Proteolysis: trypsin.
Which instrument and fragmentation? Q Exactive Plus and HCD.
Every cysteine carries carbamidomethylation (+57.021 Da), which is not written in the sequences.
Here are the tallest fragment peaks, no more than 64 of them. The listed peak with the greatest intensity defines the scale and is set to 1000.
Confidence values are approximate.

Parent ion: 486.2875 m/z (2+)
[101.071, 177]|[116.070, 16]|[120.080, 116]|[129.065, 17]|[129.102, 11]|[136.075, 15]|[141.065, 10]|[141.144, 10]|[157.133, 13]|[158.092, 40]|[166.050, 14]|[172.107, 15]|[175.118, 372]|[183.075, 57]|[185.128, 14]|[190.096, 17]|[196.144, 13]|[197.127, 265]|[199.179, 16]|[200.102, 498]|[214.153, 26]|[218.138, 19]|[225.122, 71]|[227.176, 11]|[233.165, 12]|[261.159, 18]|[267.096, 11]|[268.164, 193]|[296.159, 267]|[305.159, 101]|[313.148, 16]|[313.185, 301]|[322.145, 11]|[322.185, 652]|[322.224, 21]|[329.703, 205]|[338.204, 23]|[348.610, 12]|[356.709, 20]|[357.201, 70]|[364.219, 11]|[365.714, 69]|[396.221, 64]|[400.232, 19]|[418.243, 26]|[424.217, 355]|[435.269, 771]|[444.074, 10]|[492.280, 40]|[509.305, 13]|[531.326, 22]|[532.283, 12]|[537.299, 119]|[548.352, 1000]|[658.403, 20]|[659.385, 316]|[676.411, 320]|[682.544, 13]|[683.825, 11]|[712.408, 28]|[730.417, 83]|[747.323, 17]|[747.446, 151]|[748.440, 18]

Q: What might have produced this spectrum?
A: [-17.0265]-QLAQLLFR (secure, 99%)

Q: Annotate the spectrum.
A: 101.07: immonium Q; 120.08: immonium F; 157.13: internal LA-CO; 158.09: y1-NH3; 172.11: internal AQ-CO; 175.12: y1; 185.13: internal LA; 197.13: a2; 199.18: internal LL-CO; 200.10: internal AQ; 225.12: b2; 227.18: internal LL; 233.17: internal LF-CO; 261.16: internal LF; 268.16: a3; 296.16: b3; 305.16: y2-NH3; 313.19: internal LAQ; 322.19: y2; 365.71: y6-NH3++; 396.22: a4; 418.24: y3-NH3; 424.22: b4; 435.27: y3; 509.31: a5; 531.33: y4-NH3; 537.30: b5; 548.35: y4; 659.39: y5-NH3; 676.41: y5; 730.42: y6-NH3; 747.45: y6